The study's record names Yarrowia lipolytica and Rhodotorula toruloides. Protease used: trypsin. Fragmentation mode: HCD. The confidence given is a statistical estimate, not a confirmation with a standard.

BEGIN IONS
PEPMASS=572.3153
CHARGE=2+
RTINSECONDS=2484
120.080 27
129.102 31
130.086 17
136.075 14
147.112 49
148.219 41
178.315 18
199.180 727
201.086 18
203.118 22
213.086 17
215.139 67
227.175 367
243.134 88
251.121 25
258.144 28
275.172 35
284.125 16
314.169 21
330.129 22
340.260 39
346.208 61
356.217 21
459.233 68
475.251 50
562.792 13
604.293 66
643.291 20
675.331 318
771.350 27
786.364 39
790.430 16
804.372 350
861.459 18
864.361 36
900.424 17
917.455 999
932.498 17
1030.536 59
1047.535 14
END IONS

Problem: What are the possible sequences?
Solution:
#1 LILEAEEAQK [0.99]

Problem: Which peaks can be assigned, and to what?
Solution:
129.102  y1-H2O
130.086  y1-NH3
147.112  y1
199.180  a2
201.086  internal EA
215.139  internal LE-CO
227.175  b2
243.134  internal LE
258.144  y2-NH3
275.172  y2
314.169  internal LEA
330.129  internal EAE
340.260  b3
346.208  y3
356.217  internal ILE
459.233  y8^2
475.251  y4
604.293  y5
675.331  y6
786.364  y7-H2O
804.372  y7
900.424  y8-NH3
917.455  y8
1030.536  y9